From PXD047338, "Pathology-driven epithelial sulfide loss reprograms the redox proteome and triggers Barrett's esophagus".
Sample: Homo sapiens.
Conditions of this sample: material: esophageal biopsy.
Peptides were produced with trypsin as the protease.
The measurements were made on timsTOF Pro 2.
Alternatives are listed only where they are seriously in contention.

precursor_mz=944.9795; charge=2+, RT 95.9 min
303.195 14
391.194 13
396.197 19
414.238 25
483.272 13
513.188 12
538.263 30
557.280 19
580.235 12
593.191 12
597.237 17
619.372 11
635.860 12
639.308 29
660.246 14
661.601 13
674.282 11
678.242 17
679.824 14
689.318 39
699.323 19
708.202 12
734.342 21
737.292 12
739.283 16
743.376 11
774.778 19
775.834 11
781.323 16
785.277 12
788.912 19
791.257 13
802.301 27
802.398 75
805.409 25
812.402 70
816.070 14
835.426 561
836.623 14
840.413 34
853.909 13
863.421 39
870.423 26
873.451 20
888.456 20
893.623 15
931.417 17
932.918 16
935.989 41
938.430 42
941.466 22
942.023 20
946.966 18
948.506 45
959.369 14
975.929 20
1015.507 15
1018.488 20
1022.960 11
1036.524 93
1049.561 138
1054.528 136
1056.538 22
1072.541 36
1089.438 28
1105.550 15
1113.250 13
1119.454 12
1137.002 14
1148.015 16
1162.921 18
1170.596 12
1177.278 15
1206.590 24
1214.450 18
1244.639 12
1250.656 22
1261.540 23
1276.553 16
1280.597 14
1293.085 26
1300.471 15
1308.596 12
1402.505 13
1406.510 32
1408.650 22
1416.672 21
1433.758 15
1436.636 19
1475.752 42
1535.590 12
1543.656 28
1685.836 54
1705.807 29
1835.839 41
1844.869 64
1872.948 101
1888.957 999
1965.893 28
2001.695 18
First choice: LATQSN[Ammonia-loss]EITIPVTFESR
Estimated confidence: 70%
Also possible: anything else, 30%
Precursor neutral mass: 1887.944 Da
Marked peaks: 391.194 is y3+ | 414.238 is b4+ | 538.263 is y4+ | 639.308 is y5+ | 802.398 is y14++ | 835.426 is y7+ | 840.413 is b8+ | 888.456 is y16++ | 935.989 is precursor-H2O++ | 941.466 is b9+ | 948.506 is y8+ | 1036.524 is b10-H2O+ | 1049.561 is y9+ | 1054.528 is b10+ | 1250.656 is b12+ | 1475.752 is y13+ | 1888.957 is precursor+